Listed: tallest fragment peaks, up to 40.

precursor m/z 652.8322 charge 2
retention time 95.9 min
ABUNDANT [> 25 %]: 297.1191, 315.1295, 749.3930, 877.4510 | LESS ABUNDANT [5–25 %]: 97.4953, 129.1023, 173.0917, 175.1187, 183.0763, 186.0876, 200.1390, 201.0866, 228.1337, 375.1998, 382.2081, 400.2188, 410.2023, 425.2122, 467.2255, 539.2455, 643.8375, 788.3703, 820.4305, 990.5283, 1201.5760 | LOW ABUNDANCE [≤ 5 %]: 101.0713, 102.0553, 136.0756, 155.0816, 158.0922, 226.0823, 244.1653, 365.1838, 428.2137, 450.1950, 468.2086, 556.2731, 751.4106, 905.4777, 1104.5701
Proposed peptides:
1) EANIGAPQVSYR: very strong
Molecular formula: C56H89N17O19
Calculated mass: 1303.6521 Da
Precursor mass error: -1.7 ppm
Cleavages seen: 7 of 11
Peptide ends: one end was not made by the enzyme
Order not shown by the fragments: E1-A2, P7-V9, S10-Y11
Fragment annotation: {"877.4510": "y8", "749.3930": "y6", "315.1295": "b3", "297.1191": "b3-18", "820.4305": "y7", "990.5283": "y9", "200.1390": "internal-NI-28", "201.0866": "b2", "175.1187": "y1", "467.2255": "b5-18", "228.1337": "internal-NI", "425.2122": "y3", "173.0917": "a2", "400.2188": "a4", "183.0763": "b2-18", "410.2023": "b4-18", "375.1998": "y6^2", "186.0876": "internal-AN", "539.2455": "b6-17", "468.2086": "b5-17", "102.0553": "a1", "101.0713": "immonium Q", "1104.5701": "y10", "158.0922": "y1-17", "136.0756": "immonium Y", "428.2137": "b4", "556.2731": "b6"}

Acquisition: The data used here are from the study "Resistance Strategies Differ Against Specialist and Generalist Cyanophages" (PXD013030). Sample conditions: organism: Synechococcus; treatment: uninfected. The proteins were cleaved with trypsin. Fragmentation was carried out by HCD, with Q Exactive as the instrument.